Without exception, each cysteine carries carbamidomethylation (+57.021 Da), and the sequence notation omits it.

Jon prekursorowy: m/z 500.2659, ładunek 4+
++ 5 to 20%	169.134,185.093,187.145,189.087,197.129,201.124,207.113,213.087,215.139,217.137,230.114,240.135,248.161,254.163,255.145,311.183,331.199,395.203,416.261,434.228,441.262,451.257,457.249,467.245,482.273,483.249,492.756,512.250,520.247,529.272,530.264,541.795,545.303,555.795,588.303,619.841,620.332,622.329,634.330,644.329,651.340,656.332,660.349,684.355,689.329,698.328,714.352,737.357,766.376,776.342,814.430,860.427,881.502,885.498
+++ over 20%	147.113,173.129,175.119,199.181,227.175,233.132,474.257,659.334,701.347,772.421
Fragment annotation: y1+ +K (147.113); y2+ +T (248.161); y8+ (881.502); y8++ (441.262); y11++ +GGD (555.795); y14++ +TSE (714.352); b2+ +TV (201.124); b10-H2O++ (492.756); a2+ (173.129)
Proposed peptide: TVEKITSEGGDGATKYITK - 0.90
Theoretical neutral mass: 1997.0317 Da; Bonds covered: 6 of 18; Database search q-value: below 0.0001; From protein: Neurofilament medium polypeptide (NEFM, P07197); Residues: 857-875; Observed mass: 1997.034 Da
Likely also present: IIIANPETK/2 at m/z 499.80, with b2+ (227.175); y4+ (474.257); y5+ (588.303); y6+ (659.334); y7+ (772.421)

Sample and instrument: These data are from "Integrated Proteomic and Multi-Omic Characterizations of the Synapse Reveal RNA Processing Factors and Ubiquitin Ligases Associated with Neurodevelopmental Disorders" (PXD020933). Species listed for the study: Homo sapiens and Mus musculus. The sample: strain: hiPSC-derived induced neurons; material: induced neurons; time: 3 weeks; extract: postsynaptic density fraction. Proteins were proteolysed with trypsin. Note that the data were acquired on Q Exactive with HCD fragmentation.